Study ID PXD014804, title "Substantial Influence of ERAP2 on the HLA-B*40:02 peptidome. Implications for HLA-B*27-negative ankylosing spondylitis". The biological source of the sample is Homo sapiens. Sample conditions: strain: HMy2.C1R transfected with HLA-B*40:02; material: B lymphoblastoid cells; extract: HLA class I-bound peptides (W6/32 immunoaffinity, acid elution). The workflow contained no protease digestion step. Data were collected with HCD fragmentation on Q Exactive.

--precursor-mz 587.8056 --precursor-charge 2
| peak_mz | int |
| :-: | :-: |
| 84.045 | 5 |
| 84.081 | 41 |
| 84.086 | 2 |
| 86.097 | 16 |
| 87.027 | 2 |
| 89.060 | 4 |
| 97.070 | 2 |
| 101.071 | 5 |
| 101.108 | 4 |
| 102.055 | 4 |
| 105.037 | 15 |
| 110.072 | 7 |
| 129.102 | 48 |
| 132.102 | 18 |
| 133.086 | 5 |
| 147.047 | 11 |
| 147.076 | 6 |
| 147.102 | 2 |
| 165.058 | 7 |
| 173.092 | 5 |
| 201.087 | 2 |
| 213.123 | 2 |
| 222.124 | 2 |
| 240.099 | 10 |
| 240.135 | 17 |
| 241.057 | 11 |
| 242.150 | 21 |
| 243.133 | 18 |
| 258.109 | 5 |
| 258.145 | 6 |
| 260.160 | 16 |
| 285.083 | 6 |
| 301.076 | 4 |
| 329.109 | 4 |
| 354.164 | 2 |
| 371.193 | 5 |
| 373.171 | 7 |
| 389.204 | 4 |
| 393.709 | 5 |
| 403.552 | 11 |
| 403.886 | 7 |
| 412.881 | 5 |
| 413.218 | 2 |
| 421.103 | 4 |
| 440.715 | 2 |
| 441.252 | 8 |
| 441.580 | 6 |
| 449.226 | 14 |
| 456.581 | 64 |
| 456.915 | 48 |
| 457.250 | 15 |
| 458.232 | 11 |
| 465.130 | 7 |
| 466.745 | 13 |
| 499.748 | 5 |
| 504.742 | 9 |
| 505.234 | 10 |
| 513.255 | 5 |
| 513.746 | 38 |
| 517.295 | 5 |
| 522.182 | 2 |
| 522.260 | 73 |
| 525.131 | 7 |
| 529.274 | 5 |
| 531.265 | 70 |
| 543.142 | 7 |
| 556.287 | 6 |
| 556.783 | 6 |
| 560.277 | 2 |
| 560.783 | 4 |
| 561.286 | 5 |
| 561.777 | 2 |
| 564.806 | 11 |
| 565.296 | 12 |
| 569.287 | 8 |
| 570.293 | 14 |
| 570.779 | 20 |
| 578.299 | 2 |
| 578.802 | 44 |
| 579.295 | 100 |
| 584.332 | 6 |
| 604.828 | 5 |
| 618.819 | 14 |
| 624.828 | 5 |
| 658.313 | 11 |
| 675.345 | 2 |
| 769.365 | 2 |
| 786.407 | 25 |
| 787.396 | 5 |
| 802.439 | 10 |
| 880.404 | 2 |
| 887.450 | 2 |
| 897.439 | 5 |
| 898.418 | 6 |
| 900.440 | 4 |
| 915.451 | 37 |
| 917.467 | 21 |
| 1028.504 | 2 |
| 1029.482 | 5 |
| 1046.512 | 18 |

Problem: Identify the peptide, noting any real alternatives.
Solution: KEDREKEQL
Confidence: 99%

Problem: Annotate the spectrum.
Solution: imm E-H2O 84.045, imm K-NH3 84.081, imm L/I 86.097, imm Q 101.071, a1 101.108, imm E 102.055, y1 132.102, int. EQ-H2O 240.099, b2-H2O 240.135, y2-H2O 242.150, y2-NH3 243.133, int. EQ 258.109, b2 258.145, y2 260.160, y3-H2O 371.193, b3 373.171, y3 389.204, b6++ 393.709, b7-H2O++ 449.226, b7++ 458.232, b8-H2O++ 513.255, b8-NH3++ 513.746, y4 517.295, b8++ 522.260, b4 529.274, precursor-H2O++ 578.802, precursor-NH3++ 579.295, b5 658.313, b6 786.407, y6 802.439, b7-H2O 897.439, b7-NH3 898.418, y7-NH3 900.440, b7 915.451, y7 917.467, y8-H2O 1028.504, y8-NH3 1029.482, y8 1046.512

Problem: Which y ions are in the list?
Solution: y1, y2, y3, y4, y6, y7 and y8.

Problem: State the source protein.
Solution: Transcription initiation factor TFIID subunit 7 (TAF7, Q15545), residues 328 to 336.

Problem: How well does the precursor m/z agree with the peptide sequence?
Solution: Calculated m/z: 587.8068; error: -2.0 ppm.